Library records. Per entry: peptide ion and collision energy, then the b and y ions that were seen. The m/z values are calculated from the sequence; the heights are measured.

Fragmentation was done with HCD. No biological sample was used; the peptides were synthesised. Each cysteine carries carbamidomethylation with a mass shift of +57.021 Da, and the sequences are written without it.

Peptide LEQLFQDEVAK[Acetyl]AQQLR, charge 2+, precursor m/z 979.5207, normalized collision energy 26
175.119[15] (y1+)
243.134[16] (b2+)
288.203[15] (y2+)
371.193[88] (b3+)
416.262[23] (y3+)
484.277[35] (b4+)
544.320[40] (y4+)
615.357[80] (y5+)
631.345[23] (b5+)
664.352[3] (y11++)
737.886[6] (y12++)
759.404[13] (b6+)
785.463[57] (y6+)
794.428[3] (y13++)
856.500[100] (y7+)
858.457[16] (y14++)
874.430[9] (b7+)
955.568[42] (y8+)
1003.473[11] (b8+)
1084.611[37] (y9+)
1102.542[16] (b9+)
1173.579[10] (b10+)
1199.638[82] (y10+)
1327.696[90] (y11+)
1343.684[8] (b11+)
1414.721[4] (b12+)
1474.765[81] (y12+)
1587.849[22] (y13+)
1670.838[1] (b14+)

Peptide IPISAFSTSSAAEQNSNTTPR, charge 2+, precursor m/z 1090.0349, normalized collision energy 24
175.119[12] (y1+)
211.144[35] (b2+)
272.172[90] (y2+)
324.228[31] (b3+)
373.219[44] (y3+)
411.260[27] (b4+)
474.267[17] (y4+)
482.297[45] (b5+)
588.310[23] (y5+)
629.366[59] (b6+)
675.342[34] (y6+)
716.398[25] (b7+)
789.385[36] (y7+)
817.445[22] (b8+)
904.477[15] (b9+)
917.444[69] (y8+)
984.966[7] (y19++)
991.509[13] (b10+)
1033.493[57] (y20++)
1046.486[65] (y9+)
1062.547[26] (b11+)
1117.523[100] (y10+)
1133.584[29] (b12+)
1188.560[53] (y11+)
1262.626[16] (b13+)
1275.592[60] (y12+)
1362.624[74] (y13+)
1390.685[10] (b14+)
1463.672[59] (y14+)
1504.728[7] (b15+)
1550.704[100] (y15+)
1591.760[7] (b16+)
1697.773[65] (y16+)
1768.810[21] (y17+)
1806.850[8] (b18+)
1855.842[34] (y18+)
1907.898[15] (b19+)
1968.926[8] (y19+)

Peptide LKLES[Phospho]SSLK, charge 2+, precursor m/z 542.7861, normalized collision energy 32
147.113[75] (y1+)
242.186[83] (b2+)
260.197[22] (y2+)
347.229[16] (y3+)
355.270[23] (b3+)
434.261[33] (y4+)
484.313[3] (b4+)
486.244[80] (y8++)
601.259[14] (y5+)
730.302[10] (y6+)
825.375[7] (b7+)
843.386[100] (y7+)
971.481[8] (y8+)

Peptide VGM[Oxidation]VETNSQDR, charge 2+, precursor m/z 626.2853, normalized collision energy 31
157.097[6] (b2+)
175.119[13] (y1+)
290.146[5] (y2+)
304.133[49] (b3+)
403.201[9] (b4+)
505.237[11] (y4+)
548.240[12] (y9++)
576.751[7] (y10++)
619.279[19] (y5+)
720.327[58] (y6+)
849.370[100] (y7+)
948.438[61] (y8+)
1095.474[4] (y9+)
1152.495[10] (y10+)